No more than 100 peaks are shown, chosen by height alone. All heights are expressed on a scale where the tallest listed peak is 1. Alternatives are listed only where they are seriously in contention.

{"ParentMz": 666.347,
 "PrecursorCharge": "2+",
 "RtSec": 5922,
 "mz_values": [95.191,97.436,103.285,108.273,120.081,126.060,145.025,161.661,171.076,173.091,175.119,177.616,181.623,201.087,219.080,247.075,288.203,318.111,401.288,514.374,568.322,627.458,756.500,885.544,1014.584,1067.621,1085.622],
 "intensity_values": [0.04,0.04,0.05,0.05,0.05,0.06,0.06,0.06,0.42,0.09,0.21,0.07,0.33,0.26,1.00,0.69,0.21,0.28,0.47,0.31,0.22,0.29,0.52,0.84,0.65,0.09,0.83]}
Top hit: DMAEEELIILR - 99%
Formula: C57H98N14O20S
Calculated monoisotopic mass: 1330.6803 Da
Intensity explained: 82%
Cleavages seen: 9 of 10
Order taken from the database: D1-M2
Annotation:
173.091  internal AE-CO
175.119  y1
201.087  internal AE
219.080  a2
247.075  b2
288.203  y2
318.111  b3
401.288  y3
514.374  y4
627.458  y5
756.500  y6
885.544  y7
1014.584  y8
1067.621  y9-H2O
1085.622  y9

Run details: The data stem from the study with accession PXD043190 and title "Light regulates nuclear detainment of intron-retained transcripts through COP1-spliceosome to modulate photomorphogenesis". The sample analysed here came from Arabidopsis thaliana. Proteins were digested with trypsin. Fragmentation: HCD; instrument: Orbitrap Fusion.